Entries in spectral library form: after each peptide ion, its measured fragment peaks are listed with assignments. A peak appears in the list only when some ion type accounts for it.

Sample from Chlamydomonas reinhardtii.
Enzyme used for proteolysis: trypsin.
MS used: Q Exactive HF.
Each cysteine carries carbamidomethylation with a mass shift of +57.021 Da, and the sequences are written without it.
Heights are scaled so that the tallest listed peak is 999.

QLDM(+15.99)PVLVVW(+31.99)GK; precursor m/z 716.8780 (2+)
<pre>
- (929.546, 999) "y8"
- (521.271, 397) "y4"
- (733.421, 370) "y6"
- (422.202, 315) "y3"
- (620.344, 303) "y5"
- (487.186, 252) "b4-NH3"
- (894.479, 179) "b8-H2O"
- (409.283, 160) "int(PVLV)"
- (405.179, 148) "y3-NH3"
- (214.155, 138) "a2"
- (310.212, 121) "int(PVL)"
- (340.149, 119) "b3-NH3"
- (682.318, 105) "b6-H2O"
- (357.176, 74) "b3"
- (503.262, 73) "y4-H2O"
- (129.102, 68) "y1-H2O"
- (708.359, 62) "prec-NH3 2+"
- (204.135, 60) "y2"
- (242.150, 55) "b2"
- (508.350, 54) "int(PVLVV)"
- (224.140, 48) "b2-H2O"
- (225.123, 48) "b2-NH3"
- (459.193, 39) "int(DM(+15.99)PV)"
- (147.113, 26) "y1"
- (130.086, 17) "y1-NH3"
- (186.124, 16) "y2-H2O"
- (101.071, 13) "a1"
</pre>
Posterior probability: 90%

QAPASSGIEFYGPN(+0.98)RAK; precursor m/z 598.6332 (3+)
<pre>
- (806.420, 999) "y7"
- (643.354, 916) "y6"
- (1082.523, 849) "y9"
- (953.481, 781) "y8"
- (823.388, 464) "b9-H2O"
- (581.264, 338) "b7-H2O"
- (586.332, 272) "y5"
- (374.252, 195) "y3"
- (136.076, 159) "immonium Y"
- (489.280, 154) "y4"
- (789.380, 143) "y7-NH3"
- (129.103, 113) "y1-H2O"
- (120.081, 113) "immonium F"
- (172.108, 96) "a2"
- (694.357, 90) "b8-H2O"
- (670.340, 77) "y12 2+"
- (322.183, 66) "y6 2+"
- (477.244, 64) "y8 2+"
- (471.272, 62) "y4-H2O"
- (182.093, 48) "b2-H2O"
- (513.267, 48) "int(PASSGI)"
- (403.713, 47) "y7 2+"
- (147.113, 43) "y1"
- (293.668, 39) "y5 2+"
- (400.183, 38) "int(PASSG)"
- (102.056, 36) "immonium E"
- (256.128, 34) "int(PAS)"
- (200.105, 33) "b2"
- (218.150, 29) "y2"
- (280.128, 28) "b3-NH3"
- (357.221, 23) "y3-NH3"
- (130.087, 19) "y1-NH3"
</pre>
Posterior probability: 99%